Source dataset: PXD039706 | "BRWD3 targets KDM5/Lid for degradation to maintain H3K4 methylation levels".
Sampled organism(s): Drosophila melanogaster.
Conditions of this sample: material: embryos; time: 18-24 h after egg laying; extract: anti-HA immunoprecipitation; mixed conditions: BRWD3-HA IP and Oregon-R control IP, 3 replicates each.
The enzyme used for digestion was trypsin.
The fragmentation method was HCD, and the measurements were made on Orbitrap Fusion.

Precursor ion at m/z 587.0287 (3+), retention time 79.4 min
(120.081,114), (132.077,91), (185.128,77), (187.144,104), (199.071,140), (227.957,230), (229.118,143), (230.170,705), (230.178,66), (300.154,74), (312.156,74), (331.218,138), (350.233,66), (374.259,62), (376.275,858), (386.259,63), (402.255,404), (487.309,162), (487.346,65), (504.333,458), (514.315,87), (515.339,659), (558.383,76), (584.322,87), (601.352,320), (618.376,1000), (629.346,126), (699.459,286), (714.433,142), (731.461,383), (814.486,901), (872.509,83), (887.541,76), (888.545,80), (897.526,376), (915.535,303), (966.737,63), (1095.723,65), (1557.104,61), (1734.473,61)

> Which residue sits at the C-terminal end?
Lysine, K.

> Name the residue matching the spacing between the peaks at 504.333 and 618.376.
The gap equals 114.043 and corresponds to asparagine (N), which has a residue mass of 114.043.

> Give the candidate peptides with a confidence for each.
(tmt)-TALAIDTIINQK(tmt) (0.99)

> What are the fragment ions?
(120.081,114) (?), (132.077,91) (?), (185.128,77) (int(AL)), (187.144,104) (?), (199.071,140) (?), (227.957,230) (?), (229.118,143) (int(ID)), (230.170,705) (whole tag), (230.178,66) (?), (300.154,74) (int(AID)), (312.156,74) (?), (331.218,138) (b1+), (350.233,66) (?), (374.259,62) (a2+), (376.275,858) (y1+), (386.259,63) (?), (402.255,404) (b2+), (487.309,162) (y2-NH3+), (487.346,65) (a3+), (504.333,458) (y2+), (514.315,87) (?), (515.339,659) (b3+), (558.383,76) (?), (584.322,87) (?), (601.352,320) (y3-NH3+), (618.376,1000) (y3+), (629.346,126) (?), (699.459,286) (b5+), (714.433,142) (y4-NH3+), (731.461,383) (y4+), (814.486,901) (b6+), (872.509,83) (?), (887.541,76) (a7+), (888.545,80) (a7+ 13C), (897.526,376) (b7-H2O+), (915.535,303) (b7+), (966.737,63) (?), (1095.723,65) (?), (1557.104,61) (?), (1734.473,61) (?)

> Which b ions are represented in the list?
b1, b2, b3, b5, b6 and b7.

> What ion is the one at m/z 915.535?
mz=915.535; ion=b7+; description=the first 7 residues (TALAIDT), charge 1+